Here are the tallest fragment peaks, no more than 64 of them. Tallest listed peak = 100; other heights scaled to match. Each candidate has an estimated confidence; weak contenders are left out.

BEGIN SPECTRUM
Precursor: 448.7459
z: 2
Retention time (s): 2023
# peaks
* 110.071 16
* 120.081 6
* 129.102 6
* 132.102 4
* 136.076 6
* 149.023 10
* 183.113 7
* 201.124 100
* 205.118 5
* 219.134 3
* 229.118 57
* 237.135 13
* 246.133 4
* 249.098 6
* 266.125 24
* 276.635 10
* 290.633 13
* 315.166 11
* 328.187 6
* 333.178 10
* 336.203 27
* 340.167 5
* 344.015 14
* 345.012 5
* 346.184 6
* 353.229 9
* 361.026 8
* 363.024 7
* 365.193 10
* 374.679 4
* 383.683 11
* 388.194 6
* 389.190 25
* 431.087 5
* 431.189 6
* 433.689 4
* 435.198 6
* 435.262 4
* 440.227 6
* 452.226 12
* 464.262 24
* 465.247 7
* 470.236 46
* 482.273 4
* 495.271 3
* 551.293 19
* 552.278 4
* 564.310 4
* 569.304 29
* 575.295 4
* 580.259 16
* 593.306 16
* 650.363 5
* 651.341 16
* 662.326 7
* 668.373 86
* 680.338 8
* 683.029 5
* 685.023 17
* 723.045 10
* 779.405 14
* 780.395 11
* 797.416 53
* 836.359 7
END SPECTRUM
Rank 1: VEVVHQSV, 0.99
Elemental formula: C39H65N11O13; Theoretical neutral mass: 895.4763 Da; Precursor mass error: +1.0 ppm; From protein: Protein patched homolog 1 (PTCH1, Q13635); Organism: Homo sapiens; Neutral mass: 895.477 Da; Residues whose order the peaks leave open: none
Marked peaks:
201.124 → a2
668.373 → y6
229.118 → b2
797.416 → y7
470.236 → y4
569.304 → y5
336.203 → VVH internal
266.125 → HQ internal
464.262 → VVHQ internal
551.293 → y5-H2O
651.341 → y6-NH3
110.071 → Imm-H
779.405 → b7
237.135 → VH internal
452.226 → y4-H2O
780.395 → y7-NH3
315.166 → y3-H2O
365.193 → VHQ internal
333.178 → y3
465.247 → EVVH internal
328.187 → b3
650.363 → y6-H2O
205.118 → y2
552.278 → y5-NH3
564.310 → b5

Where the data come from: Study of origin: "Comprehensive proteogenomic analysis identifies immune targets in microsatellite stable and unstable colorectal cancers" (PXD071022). Material from Homo sapiens was analysed. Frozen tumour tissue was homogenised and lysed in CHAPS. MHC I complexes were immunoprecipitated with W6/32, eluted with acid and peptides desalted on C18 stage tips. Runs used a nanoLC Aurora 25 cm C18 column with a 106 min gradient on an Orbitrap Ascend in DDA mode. Conditions of this sample: material: primary tumor tissue (large intestine); clinical group: colorectal adenocarcinoma; extract: HLA class I peptides (W6/32 immunoprecipitation). Data were acquired on peptides that had not been treated with a protease. Tandem mass spectra were obtained on Orbitrap Ascend.